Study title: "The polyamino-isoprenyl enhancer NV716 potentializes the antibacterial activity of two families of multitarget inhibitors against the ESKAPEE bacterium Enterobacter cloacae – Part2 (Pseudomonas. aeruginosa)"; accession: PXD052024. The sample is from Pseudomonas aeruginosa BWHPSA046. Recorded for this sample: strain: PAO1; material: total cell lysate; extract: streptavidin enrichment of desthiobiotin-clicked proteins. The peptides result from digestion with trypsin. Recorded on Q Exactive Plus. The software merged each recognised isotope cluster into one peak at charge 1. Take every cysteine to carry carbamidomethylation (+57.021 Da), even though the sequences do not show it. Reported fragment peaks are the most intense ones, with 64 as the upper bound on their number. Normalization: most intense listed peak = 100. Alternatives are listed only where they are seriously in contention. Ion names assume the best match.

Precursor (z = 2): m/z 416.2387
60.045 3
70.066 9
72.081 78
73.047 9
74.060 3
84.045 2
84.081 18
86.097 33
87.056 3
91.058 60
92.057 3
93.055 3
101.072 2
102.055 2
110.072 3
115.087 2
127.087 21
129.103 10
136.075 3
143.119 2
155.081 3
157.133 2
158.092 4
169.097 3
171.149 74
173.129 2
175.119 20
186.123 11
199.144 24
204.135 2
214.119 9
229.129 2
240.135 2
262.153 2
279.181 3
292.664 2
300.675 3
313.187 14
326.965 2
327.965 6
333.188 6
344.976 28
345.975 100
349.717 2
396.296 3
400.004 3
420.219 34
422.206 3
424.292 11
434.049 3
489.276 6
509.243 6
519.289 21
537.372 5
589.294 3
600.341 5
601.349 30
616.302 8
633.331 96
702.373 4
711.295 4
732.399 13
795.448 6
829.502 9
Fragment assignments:
60.045 S immonium
72.081 V immonium
87.056 N immonium
158.092 y1-NH3
171.149 a2
175.119 y1
186.123 int. VN-CO
199.144 b2
214.119 int. VN
262.153 y2
313.187 b3
333.188 y3
420.219 y4
519.289 y5
616.302 y6-NH3
633.331 y6
732.399 y7
First choice: VVNVSASR
P(correct): 0.99
Also possible: n/a
Mods: none
Formula: C34H62N12O12
Monoisotopic mass: 830.4610 Da
Precursor mass error: +2.2 ppm
Bond coverage: 7 of 7